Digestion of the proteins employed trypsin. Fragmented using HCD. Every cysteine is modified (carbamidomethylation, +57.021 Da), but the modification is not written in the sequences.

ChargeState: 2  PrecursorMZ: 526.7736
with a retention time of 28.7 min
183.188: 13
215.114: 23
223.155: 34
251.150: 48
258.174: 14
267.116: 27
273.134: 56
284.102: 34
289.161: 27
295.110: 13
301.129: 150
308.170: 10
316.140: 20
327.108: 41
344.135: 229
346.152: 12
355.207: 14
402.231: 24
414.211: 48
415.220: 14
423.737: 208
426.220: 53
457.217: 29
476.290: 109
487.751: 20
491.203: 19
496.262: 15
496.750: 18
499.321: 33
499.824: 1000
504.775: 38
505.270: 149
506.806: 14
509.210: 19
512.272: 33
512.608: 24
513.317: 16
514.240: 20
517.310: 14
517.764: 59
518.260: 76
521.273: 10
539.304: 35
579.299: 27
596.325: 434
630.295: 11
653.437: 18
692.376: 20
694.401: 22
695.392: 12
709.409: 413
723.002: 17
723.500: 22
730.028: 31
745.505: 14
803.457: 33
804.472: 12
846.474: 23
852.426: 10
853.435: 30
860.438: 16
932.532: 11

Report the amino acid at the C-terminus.
The residue is arginine (R).

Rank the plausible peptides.
(carb)-YHLGLHNR
Estimated confidence: secure

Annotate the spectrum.
internal-HL-CO (223.155), internal-HL (251.150), y2 (289.161), internal-HLG (308.170), a2 (316.140), b2 (344.135), y6(2+) (355.207), y7-NH3(2+) (415.220), y7(2+) (423.737), y3 (426.220), b3 (457.217), b4 (514.240), precursor-H2O(2+) (517.764), precursor-NH3(2+) (518.260), y4 (539.304), y5-NH3 (579.299), y5 (596.325), y6-NH3 (692.376), y6 (709.409), y7 (846.474)

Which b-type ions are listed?
b2, b3 and b4.

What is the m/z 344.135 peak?
m/z: 344.135 | Ion: b2 | Description: the first 2 residues (YH), charge 1+

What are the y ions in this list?
y2, y3, y4, y5, y6 and y7.

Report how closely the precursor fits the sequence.
Against the calculated m/z of 526.7729, the error is +1.4 ppm.